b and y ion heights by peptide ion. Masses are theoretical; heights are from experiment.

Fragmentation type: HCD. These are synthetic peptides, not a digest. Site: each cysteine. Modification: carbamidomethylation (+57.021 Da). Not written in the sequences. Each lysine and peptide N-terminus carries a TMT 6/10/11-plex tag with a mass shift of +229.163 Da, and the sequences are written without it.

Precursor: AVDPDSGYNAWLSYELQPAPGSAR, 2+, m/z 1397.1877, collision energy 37
175.119  6 = y1
246.156  2 = y2
301.207  29 = b1
400.276  15 = b2
487.262  13 = y5
515.303  100 = b3
558.299  2 = y6
612.355  1 = b4
638.320  4 = y12++
655.352  24 = y7
727.382  15 = b5
783.411  5 = y8
814.414  2 = b6
871.436  4 = b7
896.495  10 = y9
1025.537  3 = y10
1034.499  3 = b8
1148.542  4 = b9
1188.601  3 = y11
1219.579  5 = b10
1275.633  7 = y12
1405.659  2 = b11
1574.796  2 = y14
1645.833  1 = y15
1759.876  1 = y16

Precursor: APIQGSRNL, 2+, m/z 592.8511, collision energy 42
132.102  2 = y1
246.145  6 = y2
301.207  100 = b1
398.260  12 = b2
402.246  3 = y3
442.751  1 = y8++
470.282  14 = b7++
489.278  2 = y4
511.344  28 = b3
527.304  4 = b8++
546.299  8 = y5
639.403  13 = b4
674.358  9 = y6
696.424  6 = b5
783.456  5 = b6
787.442  4 = y7
884.495  33 = y8

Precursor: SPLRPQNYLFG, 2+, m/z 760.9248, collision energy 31
223.108  13 = y2
317.202  29 = b1
336.192  2 = y3
454.779  3 = b6++
511.801  7 = b7++
527.339  3 = b3
593.333  37 = b8++
649.875  100 = b9++
683.440  8 = b4
723.409  55 = b10++
838.409  4 = y7
908.552  2 = b6
994.510  1 = y8
1022.594  2 = b7
1185.658  4 = b8
1204.647  24 = y10
1298.742  5 = b9

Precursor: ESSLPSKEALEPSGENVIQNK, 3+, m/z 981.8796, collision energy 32
359.213  10 = b1
376.276  11 = y1
446.245  4 = b2
490.319  16 = y2
533.277  9 = b3
594.355  7 = b7++
618.377  29 = y3
646.361  19 = b4
657.864  15 = y10++
658.877  23 = b8++
694.395  27 = b9++
731.461  20 = y4
750.937  34 = b10++
815.459  100 = b11++
830.530  4 = y5
863.985  4 = b12++
907.501  5 = b13++
936.012  3 = b14++
944.573  7 = y6
1000.533  7 = b15++
1057.555  11 = b16++
1073.615  2 = y7
1107.089  9 = b17++
1130.637  4 = y8
1149.639  12 = y17++
1163.631  6 = b18++
1206.181  1 = y18++
1217.669  3 = y9
1227.660  3 = b19++
1249.697  1 = y19++
1284.682  2 = b20++
1293.213  3 = y20++
1314.721  29 = y10
1316.746  5 = b8
1387.783  2 = b9
1443.764  5 = y11
1500.867  2 = b10
1556.848  2 = y12
1627.885  2 = y13
1629.910  6 = b11

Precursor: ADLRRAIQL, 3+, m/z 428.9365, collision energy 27
378.746  11 = y6++
416.234  48 = b2
435.288  100 = y7++

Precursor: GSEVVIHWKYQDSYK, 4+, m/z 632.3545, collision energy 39
287.192  5 = b1
374.224  4 = b2
376.276  51 = y1
476.277  19 = b7++
498.966  9 = b9+++
503.266  57 = b3
539.339  12 = y2
553.320  8 = b10+++
569.316  4 = b8++
571.644  14 = y9+++
596.007  5 = b11+++
602.335  100 = b4
609.338  2 = y10+++
626.371  42 = y3
634.349  8 = b12+++
642.361  2 = y11+++
675.384  2 = y12+++
695.393  30 = y7++
701.403  93 = b5
718.398  3 = y13+++
741.398  17 = y4
747.409  2 = y14+++
788.432  45 = y8++
814.487  39 = b6
856.962  17 = y9++
913.504  5 = y10++
1032.520  11 = y6

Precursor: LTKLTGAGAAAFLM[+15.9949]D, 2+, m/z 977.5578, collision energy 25
281.080  46 = y2
343.254  6 = b1
394.164  36 = y3
444.302  1 = b2
541.233  18 = y4
572.379  2 = b7++
600.889  2 = b8++
612.270  10 = y5
636.408  13 = b9++
671.927  30 = b10++
683.307  5 = y6
707.445  69 = b11++
780.979  100 = b12++
801.560  5 = b3
811.365  5 = y8
837.521  99 = b13++
911.039  54 = b14++
914.644  8 = b4
939.424  3 = y10
1015.692  7 = b5
1040.472  2 = y11
1072.713  4 = b6
1143.750  8 = b7
1200.772  3 = b8
1271.809  9 = b9
1342.846  11 = b10
1413.883  14 = b11
1560.951  11 = b12
1674.035  4 = b13

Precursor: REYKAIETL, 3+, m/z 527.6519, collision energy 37
132.102  77 = y1
193.639  14 = b1++
233.150  100 = y2
258.161  26 = b2++
339.692  6 = b3++
362.192  3 = y3
386.271  9 = b1
515.314  3 = b2
533.821  6 = y7++
553.840  69 = b5++
598.342  6 = y8++
610.382  54 = b6++
674.903  91 = b7++
678.377  3 = b3
725.427  17 = b8++
1066.635  3 = y7